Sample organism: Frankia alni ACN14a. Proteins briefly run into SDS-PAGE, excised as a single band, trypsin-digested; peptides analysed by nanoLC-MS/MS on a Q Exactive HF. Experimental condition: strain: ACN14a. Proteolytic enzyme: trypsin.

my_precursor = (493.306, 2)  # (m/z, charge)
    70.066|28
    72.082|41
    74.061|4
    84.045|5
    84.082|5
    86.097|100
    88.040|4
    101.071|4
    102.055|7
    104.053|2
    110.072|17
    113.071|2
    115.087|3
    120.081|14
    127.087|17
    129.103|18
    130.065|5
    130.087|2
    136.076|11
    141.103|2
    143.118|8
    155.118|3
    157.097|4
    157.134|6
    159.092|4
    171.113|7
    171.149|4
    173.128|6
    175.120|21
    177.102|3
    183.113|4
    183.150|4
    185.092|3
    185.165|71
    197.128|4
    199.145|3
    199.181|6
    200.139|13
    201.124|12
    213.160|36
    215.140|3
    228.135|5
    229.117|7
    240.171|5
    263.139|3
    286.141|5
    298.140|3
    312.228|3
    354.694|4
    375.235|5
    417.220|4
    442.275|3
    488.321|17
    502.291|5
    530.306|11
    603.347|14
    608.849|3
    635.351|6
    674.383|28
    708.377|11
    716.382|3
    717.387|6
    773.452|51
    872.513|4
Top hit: LVVADLVTR
P(correct): 99%
Close rivals: none found
Mods: none | Elemental formula: C44H80N12O13 | Bonds covered: 7 of 8 | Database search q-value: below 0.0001 | Protein: Uncharacterized protein (FRAAL5750, Q0RDT4) | Order taken from the database: V7-T8
Assignments: 72.08 is imm V, 74.06 is imm T, 86.10 is imm L/I, 88.04 is imm D, 143.12 is int VA-28, 171.11 is int VA, 171.15 is int VV-28, 173.13 is int VT-28, 175.12 is y1, 183.11 is int VT-18, 185.17 is a2, 199.15 is int VV, 201.12 is int VT, 213.16 is b2, 229.12 is int DL, 286.14 is int VAD, 312.23 is b3, 375.24 is y3, 488.32 is y4, 603.35 is y5, 674.38 is y6, 773.45 is y7, 872.51 is y8